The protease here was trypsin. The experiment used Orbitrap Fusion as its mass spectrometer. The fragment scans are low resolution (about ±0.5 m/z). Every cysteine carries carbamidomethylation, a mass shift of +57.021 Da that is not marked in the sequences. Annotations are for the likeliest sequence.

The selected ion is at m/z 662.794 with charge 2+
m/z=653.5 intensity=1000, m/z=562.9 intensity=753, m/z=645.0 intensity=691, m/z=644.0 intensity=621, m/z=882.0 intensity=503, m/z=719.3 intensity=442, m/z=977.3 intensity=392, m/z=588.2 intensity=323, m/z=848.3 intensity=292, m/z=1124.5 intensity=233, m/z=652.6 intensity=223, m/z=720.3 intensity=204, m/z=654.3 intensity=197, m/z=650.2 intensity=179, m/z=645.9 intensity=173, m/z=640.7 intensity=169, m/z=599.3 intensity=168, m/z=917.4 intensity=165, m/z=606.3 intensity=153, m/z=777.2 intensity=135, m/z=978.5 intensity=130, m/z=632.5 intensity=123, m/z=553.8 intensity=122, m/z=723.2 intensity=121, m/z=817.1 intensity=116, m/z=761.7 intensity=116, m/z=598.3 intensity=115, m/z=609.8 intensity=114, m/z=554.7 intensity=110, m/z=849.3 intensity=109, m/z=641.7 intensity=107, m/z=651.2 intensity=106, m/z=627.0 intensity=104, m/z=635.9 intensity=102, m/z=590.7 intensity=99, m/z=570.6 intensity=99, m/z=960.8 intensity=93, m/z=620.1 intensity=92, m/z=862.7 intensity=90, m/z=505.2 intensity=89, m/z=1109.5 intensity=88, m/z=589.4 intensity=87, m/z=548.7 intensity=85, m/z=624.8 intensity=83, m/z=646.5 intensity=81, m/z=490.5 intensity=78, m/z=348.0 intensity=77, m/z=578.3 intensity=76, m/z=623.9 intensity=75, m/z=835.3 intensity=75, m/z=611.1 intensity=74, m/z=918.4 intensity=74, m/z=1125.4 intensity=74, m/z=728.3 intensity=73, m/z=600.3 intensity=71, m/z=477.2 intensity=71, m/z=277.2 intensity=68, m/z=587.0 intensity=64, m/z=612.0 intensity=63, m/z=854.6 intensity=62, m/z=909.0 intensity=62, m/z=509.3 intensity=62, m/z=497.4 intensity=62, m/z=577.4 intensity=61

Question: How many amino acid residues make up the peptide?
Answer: A total of 11 residues.

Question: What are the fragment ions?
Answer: 719.3 = y6, 848.3 = y7, 977.3 = y8, 1124.5 = y9, 562.9 = y9(2+), 477.2 = b4, 606.3 = b5, 835.3 = b8, 578.3 = a5, 588.2 = b5-H2O or y4-NH3, 653.5 = p-H2O(2+), 849.3 = y7 iso1, 978.5 = y8 iso1, 1125.4 = y9 iso1

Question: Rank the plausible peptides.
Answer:
* SLFEEGGDWER, probability 0.99